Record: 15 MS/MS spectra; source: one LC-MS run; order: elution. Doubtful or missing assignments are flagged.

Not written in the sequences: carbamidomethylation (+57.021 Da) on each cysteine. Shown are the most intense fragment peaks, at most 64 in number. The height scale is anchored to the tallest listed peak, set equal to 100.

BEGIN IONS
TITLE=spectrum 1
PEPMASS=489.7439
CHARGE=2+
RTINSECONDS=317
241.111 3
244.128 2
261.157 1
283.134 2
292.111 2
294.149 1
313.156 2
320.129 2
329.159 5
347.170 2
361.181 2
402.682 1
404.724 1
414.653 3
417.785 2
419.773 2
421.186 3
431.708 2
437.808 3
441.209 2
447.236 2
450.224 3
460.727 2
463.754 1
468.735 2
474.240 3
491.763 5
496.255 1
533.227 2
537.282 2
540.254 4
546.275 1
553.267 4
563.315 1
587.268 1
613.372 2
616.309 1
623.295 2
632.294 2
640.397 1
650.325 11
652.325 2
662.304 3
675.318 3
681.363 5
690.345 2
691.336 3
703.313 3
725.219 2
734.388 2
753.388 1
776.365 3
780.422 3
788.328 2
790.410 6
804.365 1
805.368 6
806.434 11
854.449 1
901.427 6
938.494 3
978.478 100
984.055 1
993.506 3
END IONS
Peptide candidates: unknown

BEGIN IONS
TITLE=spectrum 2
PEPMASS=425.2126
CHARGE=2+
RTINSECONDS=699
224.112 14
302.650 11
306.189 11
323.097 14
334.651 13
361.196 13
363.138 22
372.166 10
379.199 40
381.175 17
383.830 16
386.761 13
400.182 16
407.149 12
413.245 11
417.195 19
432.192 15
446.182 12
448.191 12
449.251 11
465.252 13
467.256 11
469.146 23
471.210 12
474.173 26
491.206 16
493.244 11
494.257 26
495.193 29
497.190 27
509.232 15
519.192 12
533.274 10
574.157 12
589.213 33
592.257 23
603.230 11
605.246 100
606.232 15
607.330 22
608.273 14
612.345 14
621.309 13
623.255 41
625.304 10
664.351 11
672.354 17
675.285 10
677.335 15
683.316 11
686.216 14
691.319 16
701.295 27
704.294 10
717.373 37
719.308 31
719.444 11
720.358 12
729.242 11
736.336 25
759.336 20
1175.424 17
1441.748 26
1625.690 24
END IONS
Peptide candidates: no peptide assigned

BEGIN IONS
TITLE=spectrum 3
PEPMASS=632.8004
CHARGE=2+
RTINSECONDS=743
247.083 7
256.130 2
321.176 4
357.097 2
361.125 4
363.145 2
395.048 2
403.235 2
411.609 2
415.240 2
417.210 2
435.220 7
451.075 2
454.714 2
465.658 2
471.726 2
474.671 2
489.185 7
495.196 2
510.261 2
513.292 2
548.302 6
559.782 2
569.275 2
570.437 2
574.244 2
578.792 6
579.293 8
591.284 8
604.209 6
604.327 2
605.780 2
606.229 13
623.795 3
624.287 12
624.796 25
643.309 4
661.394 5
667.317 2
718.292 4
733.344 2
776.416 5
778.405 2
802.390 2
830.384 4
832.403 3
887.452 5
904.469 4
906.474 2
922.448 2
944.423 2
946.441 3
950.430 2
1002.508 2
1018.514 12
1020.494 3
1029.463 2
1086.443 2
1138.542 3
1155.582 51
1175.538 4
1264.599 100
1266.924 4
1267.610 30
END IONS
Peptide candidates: unknown

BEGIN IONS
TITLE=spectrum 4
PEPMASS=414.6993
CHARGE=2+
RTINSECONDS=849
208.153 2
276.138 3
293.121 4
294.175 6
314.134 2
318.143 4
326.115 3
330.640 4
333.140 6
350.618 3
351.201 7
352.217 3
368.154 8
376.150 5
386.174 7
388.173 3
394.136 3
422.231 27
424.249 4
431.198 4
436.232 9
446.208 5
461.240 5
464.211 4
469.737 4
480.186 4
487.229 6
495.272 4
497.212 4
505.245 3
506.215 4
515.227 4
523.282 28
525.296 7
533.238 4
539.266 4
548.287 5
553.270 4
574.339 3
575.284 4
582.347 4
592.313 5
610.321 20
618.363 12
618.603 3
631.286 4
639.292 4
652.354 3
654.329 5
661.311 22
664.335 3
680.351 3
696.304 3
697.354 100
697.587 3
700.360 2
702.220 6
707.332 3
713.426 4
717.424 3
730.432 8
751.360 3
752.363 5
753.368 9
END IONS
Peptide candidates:
  MSSTAGFK [0.80]
Interpreted peaks: 697.354 [y7+], 523.282 [y5+], 610.321 [y6+], 351.201 [y3+], 592.313 [y6-H2O+]

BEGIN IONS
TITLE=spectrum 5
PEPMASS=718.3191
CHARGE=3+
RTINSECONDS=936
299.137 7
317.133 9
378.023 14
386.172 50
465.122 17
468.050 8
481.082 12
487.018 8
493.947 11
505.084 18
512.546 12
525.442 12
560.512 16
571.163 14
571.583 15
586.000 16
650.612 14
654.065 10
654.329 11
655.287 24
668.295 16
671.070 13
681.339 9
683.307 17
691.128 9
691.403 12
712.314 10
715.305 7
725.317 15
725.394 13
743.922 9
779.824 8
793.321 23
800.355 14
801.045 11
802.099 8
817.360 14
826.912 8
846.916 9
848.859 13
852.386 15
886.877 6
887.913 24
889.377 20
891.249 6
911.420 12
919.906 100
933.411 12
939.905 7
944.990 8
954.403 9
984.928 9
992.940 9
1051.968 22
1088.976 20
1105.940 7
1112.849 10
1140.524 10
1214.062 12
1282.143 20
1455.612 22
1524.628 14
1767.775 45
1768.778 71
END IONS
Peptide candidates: unidentified

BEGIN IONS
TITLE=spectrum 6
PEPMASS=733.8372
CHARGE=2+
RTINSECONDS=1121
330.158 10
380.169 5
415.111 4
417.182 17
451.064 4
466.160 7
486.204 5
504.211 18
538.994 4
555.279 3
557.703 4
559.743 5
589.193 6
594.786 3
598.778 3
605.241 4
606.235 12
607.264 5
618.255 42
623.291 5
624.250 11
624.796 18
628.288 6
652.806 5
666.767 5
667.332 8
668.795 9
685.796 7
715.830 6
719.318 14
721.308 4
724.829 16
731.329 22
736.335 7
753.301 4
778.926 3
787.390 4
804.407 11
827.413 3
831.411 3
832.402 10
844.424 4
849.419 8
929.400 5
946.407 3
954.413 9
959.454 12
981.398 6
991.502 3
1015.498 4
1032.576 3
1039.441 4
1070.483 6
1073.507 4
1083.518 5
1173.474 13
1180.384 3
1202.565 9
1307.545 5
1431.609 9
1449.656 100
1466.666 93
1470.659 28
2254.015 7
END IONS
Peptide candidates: no reliable match

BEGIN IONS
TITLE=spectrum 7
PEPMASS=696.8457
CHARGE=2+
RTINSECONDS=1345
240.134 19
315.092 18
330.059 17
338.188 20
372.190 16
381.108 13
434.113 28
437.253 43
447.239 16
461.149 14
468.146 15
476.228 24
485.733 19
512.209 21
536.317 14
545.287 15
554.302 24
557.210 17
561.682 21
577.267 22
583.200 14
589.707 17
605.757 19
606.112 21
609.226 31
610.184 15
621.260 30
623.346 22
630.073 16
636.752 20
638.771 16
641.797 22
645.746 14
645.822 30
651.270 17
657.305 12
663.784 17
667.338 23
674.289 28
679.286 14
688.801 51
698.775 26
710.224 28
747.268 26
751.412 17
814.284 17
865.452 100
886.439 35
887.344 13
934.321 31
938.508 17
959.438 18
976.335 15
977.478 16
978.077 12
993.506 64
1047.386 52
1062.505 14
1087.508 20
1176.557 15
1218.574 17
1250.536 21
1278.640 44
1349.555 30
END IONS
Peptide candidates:
  NTTPNNQTIYAR [0.60]
Interpreted peaks: 865.452 [y7+], 1278.640 [y11+], 623.346 [y5+], 1218.574 [b11+], 751.412 [y6+]

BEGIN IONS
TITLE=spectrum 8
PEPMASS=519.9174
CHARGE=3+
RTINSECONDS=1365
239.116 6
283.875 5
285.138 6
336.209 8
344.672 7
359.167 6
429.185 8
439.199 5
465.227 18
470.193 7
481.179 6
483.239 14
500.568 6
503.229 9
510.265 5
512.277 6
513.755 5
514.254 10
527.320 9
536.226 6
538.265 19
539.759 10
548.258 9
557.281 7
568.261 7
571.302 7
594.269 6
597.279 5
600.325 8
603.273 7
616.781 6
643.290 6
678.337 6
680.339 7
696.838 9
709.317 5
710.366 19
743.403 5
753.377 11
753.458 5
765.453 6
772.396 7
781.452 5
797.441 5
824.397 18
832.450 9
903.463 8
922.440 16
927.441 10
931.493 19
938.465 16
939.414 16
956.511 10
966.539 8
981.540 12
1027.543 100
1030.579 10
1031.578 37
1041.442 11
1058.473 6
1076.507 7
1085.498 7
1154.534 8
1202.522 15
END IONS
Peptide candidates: no confident match

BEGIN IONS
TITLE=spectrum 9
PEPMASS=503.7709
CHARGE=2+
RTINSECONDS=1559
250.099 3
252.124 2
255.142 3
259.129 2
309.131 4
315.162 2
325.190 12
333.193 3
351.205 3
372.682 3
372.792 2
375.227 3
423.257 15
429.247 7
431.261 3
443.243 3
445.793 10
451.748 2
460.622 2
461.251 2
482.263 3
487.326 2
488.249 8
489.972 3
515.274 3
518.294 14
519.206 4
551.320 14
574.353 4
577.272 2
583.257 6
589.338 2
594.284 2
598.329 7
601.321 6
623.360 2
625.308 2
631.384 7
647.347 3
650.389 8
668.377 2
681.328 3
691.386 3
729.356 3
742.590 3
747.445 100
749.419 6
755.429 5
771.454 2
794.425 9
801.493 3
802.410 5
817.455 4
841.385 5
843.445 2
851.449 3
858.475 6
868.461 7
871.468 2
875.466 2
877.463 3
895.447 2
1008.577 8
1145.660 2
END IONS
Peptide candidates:
  MQPVQYIK [0.70]
Interpreted peaks: 747.445 [y6+], 423.257 [y3+], 551.320 [y4+], 488.249 [internal PVQY], 650.389 [y5+], 858.475 [y7-NH3+]

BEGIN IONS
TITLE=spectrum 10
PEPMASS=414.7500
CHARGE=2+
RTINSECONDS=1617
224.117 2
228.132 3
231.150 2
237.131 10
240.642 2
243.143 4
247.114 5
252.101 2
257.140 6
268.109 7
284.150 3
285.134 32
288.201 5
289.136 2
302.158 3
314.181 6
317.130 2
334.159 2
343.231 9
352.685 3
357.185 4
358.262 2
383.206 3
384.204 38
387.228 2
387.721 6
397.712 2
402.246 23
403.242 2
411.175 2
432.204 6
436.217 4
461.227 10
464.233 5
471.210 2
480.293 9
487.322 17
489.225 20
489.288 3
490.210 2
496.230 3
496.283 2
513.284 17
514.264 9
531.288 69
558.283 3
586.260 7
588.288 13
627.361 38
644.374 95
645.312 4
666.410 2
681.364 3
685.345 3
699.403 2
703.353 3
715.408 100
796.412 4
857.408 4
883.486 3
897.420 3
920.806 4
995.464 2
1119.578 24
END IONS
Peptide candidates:
  LAIENIR [0.95]
Mods: none | Explained intensity: 45% | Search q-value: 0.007 | Source protein: 3-hydroxyacyl-[acyl-carrier-protein] dehydratase (SAMN05444388_102219, A0A1M5IR93) | Order not shown by the fragments: I6-R7
Interpreted peaks: 715.408 [y6+], 644.374 [y5+], 531.288 [y4+], 402.246 [y3+], 514.264 [y4-NH3+], 257.140 [y4-H2O++], 288.201 [y2+], 228.132 [internal NI]

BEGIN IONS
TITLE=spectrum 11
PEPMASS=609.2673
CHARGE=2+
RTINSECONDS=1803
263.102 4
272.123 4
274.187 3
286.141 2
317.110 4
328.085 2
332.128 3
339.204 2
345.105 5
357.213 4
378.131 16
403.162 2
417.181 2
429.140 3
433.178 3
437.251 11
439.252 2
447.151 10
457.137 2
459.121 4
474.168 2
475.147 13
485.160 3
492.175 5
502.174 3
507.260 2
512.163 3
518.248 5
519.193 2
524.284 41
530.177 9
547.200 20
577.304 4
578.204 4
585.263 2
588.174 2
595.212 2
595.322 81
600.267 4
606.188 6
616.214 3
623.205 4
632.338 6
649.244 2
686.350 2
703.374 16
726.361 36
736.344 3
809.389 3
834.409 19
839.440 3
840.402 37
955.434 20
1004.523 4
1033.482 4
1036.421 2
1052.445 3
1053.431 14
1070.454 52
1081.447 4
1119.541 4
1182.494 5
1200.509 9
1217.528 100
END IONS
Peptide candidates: none found
Some peaks fit a peptide that may have been co-isolated: FNDNMASYVR/2 at m/z 608.77, with 274.187 [y2+], 437.251 [y3+], 524.284 [y4+], 595.322 [y5+], 726.361 [y6+], 840.402 [y7+], 955.434 [y8+]

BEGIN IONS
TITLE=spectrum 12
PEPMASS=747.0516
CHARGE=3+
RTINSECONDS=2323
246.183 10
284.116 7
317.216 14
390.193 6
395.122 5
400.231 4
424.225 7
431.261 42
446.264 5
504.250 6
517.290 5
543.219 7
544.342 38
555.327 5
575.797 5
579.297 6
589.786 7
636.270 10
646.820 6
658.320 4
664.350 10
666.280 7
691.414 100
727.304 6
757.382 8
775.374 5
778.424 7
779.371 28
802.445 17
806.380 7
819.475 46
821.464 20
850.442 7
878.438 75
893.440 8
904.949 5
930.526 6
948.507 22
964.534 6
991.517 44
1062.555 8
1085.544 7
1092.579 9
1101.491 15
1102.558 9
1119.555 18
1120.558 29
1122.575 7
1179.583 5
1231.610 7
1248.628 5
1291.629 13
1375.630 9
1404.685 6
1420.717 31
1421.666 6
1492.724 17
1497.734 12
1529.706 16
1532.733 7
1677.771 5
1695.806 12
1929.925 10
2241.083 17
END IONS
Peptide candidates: none found

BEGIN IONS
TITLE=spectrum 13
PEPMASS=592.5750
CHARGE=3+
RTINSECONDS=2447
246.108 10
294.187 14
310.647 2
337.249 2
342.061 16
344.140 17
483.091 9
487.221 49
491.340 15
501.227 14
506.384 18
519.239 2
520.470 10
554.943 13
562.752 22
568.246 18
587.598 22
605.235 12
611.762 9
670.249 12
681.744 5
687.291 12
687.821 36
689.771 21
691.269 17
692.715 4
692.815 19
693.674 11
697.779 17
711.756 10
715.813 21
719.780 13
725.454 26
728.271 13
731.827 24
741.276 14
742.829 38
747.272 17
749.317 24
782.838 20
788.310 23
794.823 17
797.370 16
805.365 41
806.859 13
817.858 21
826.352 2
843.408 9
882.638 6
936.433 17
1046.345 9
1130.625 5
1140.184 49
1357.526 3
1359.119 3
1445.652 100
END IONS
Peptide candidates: no confident match

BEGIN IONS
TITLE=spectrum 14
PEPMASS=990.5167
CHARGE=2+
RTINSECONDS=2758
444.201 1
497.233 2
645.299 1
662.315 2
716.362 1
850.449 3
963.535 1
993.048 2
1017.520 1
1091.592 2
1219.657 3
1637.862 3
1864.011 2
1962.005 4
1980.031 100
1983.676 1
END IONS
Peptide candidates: no peptide assigned

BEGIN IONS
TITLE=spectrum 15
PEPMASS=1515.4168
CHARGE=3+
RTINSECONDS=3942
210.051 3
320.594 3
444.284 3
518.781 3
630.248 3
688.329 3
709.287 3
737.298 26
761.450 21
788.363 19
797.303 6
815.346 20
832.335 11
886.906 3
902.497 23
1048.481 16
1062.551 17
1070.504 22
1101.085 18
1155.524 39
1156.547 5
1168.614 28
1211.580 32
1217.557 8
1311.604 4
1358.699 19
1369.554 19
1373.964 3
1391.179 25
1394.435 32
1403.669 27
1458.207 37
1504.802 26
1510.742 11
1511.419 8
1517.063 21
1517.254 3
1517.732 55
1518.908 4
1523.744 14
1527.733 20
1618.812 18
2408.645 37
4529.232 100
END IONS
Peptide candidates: no confident match

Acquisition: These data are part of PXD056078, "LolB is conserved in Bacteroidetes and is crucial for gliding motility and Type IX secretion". The sample was prepared from Flavobacterium johnsoniae. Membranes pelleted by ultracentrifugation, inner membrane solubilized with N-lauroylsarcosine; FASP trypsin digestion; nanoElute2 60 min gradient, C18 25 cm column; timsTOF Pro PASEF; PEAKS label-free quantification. Proteins were digested with trypsin. The instrument was timsTOF Pro.